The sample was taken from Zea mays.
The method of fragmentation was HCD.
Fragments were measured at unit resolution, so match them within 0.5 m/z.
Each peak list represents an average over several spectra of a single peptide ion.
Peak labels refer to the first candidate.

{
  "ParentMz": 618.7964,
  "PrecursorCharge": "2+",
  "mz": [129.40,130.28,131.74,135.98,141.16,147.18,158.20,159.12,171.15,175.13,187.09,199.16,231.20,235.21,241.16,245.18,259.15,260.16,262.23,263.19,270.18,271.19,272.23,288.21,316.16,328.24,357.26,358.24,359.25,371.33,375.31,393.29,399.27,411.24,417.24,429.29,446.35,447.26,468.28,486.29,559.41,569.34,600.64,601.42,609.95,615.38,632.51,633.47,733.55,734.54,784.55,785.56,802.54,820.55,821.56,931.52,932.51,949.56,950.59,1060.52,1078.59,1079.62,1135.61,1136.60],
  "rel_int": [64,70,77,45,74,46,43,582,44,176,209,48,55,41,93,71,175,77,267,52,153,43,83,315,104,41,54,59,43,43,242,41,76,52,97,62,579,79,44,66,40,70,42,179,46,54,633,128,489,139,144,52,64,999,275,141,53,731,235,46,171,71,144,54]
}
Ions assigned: 141.16 b_2-H2O, 158.20 y_1-NH3, 175.13 y_1, 245.18 y_2-NH3, 262.23 y_2, 270.18 b_3-H2O, 288.21 b_3, 357.26 y_3-H2O, 375.31 y_3, 399.27 b_4-H2O, 417.24 b_4, 429.29 y_4-NH3, 446.35 y_4, 447.26 y_4 13C, 486.29 b_5-H2O, 609.95 prec-H2O(2+), 615.38 y_5-NH3, 632.51 y_5, 633.47 y_5 13C, 733.55 y_6, 734.54 y_6 13C, 802.54 y_7-H2O, 820.55 y_7, 821.56 y_7 13C, 931.52 y_8-H2O, 949.56 y_8, 950.59 y_8 13C, 1060.52 y_9-H2O, 1078.59 y_9, 1079.62 y_9 13C, 1135.61 y_10, 1136.60 y_10 13C
Possible sequences:
  TGEESTWALSR, 99%
Monoisotopic mass: 1235.5782 Da
Backbone bonds with an ion: 10 of 10